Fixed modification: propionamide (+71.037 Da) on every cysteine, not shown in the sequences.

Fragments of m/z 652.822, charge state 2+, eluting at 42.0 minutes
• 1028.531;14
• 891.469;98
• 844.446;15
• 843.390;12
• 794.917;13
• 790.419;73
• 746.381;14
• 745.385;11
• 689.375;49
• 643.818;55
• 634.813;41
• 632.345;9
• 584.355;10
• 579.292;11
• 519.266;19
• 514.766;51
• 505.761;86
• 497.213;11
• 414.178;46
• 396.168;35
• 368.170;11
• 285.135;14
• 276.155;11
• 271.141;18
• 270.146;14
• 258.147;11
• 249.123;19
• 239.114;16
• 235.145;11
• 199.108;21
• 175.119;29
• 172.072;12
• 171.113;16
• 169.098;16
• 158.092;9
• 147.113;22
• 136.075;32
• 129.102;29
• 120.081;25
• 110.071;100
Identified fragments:
ion	m/z
y1 +R	175.119
y4 +AWS	519.266
y5 +L	632.345
y6 +G	689.375
y7 +T	790.419
y8 +T	891.469
y9 +H	1028.531
y9²⁺	514.766
b3 +EFH	414.178
y1-NH3	158.092
y9-H2O²⁺	505.761
y10-H2O²⁺	579.292
b3-H2O	396.168
b4-H2O	497.213
a2	249.123
precursor-H2O²⁺	643.818
internal-GL	171.113
internal-HT	239.114
internal-FH	285.135
Imm-H	110.071
Imm-F	120.081
Rank 1: EFHTTGLAWSR
Confidence: 99%
Theoretical neutral mass: 1303.6309 Da; Intensity explained: 71%; Bonds covered: 7 of 10; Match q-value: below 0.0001; From protein: Adenylyl cyclase-associated protein 1 (CAP1, Q3SYV4); Location: 199-209; Species: Bos taurus; Precursor neutral mass: 1303.629 Da; Residues the ladder does not order: E1-F2, A8-S10

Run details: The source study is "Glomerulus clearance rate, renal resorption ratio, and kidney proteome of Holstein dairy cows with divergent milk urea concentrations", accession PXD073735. The sample was taken from Bos taurus. Recorded for this sample: strain: German Holstein; material: kidney cortex and medulla; medium: total mixed ration, 15% crude protein. Proteins were subjected to digestion with trypsin. These spectra were measured on Q Exactive HF.